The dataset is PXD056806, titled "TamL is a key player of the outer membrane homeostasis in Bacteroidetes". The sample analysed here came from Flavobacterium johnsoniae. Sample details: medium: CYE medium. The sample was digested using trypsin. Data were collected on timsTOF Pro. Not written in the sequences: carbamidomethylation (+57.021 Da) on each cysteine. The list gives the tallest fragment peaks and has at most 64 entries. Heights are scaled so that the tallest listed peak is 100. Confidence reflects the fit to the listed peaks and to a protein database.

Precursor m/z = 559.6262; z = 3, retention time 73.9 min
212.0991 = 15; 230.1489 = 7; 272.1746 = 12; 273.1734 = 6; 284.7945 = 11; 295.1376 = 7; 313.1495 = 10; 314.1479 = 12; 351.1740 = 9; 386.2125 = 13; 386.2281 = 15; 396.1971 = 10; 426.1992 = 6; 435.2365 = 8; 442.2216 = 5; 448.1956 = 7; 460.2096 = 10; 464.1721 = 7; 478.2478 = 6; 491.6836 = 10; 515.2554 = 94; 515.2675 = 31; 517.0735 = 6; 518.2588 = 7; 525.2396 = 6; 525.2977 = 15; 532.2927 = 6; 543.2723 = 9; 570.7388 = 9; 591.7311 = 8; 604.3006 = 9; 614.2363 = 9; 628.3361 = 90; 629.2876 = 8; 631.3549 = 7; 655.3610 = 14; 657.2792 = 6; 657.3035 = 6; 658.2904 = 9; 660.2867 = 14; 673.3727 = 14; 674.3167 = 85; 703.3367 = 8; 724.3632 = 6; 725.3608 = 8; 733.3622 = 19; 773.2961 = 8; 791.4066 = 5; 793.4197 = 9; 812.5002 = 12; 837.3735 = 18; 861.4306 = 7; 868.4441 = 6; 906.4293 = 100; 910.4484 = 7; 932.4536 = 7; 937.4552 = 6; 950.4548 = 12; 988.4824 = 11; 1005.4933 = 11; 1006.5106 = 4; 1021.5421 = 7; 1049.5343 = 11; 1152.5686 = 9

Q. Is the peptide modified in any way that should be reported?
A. No reportable modification.

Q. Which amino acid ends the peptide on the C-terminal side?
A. R, that is, arginine.

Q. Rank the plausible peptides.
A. VLPNTFVDYIENPR
Probability correct: 99%

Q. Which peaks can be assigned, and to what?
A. 272.1746 = y2; 295.1376 = int PNT-H2O; 313.1495 = int PNT; 386.2125 = y3; 515.2554 = y4; 525.2977 = b5; 628.3361 = y5; 674.3167 = int PNTFVD; 791.4066 = y6; 868.4441 = b8-H2O; 906.4293 = y7; 988.4824 = y8-NH3; 1005.4933 = y8; 1049.5343 = b9; 1152.5686 = y9

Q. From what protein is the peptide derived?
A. Type 2A encapsulin shell protein SrpI-like domain-containing protein (SAMN05444388_102184, A0A1M5IPY1), residues 73 to 86.